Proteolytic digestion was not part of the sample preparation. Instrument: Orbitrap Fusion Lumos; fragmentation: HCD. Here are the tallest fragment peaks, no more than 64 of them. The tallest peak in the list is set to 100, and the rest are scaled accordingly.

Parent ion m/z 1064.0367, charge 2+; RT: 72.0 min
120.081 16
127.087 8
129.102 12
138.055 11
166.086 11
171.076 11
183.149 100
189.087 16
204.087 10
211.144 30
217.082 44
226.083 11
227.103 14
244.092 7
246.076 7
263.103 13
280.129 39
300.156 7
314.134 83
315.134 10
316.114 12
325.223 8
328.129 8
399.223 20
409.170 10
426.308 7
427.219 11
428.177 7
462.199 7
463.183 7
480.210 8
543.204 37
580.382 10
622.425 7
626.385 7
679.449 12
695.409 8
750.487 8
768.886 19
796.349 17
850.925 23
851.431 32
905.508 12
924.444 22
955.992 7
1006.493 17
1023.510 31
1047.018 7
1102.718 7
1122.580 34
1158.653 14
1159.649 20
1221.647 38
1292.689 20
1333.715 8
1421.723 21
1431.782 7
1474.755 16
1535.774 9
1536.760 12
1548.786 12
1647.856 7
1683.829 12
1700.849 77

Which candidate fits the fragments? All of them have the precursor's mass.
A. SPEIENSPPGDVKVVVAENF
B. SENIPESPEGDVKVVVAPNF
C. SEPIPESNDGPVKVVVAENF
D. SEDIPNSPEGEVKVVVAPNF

The answer is SEPIPESNDGPVKVVVAENF, option C. b and y ions that find a matching peak: 11 for A, 5 for B, 15 for C and 5 for D.

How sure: confident, 99%
Fragment assignments: y1 +F = 166.09, y2 +N = 280.13, y3 +E = 409.17, y4 +A = 480.21, y8 = 905.51, y11 +GPV = 1158.65, y14 +SND = 1474.76, y16 +PE = 1700.85, y16++ = 850.93, y18++ +PI = 955.99, b2 +SE = 217.08, b3 +P = 314.13, b4 +I = 427.22, b15 = 1548.79, b16 +V = 1647.86, y2-NH3 = 263.10, y4-H2O = 462.20, y4-NH3 = 463.18, y16-NH3 = 1683.83, b17-NH3++ = 851.43, a2 = 189.09, a4 = 399.22, internal PI-CO = 183.15, internal PI = 211.14, internal EN-H2O = 226.08, internal EP = 227.10, internal EN = 244.09, internal VAE = 300.16, internal PVK = 325.22, internal VKVV = 426.31, internal PESN = 428.18, internal PESND = 543.20, internal PVKVVV = 622.43, imm. F = 120.08, y11 13C = 1159.65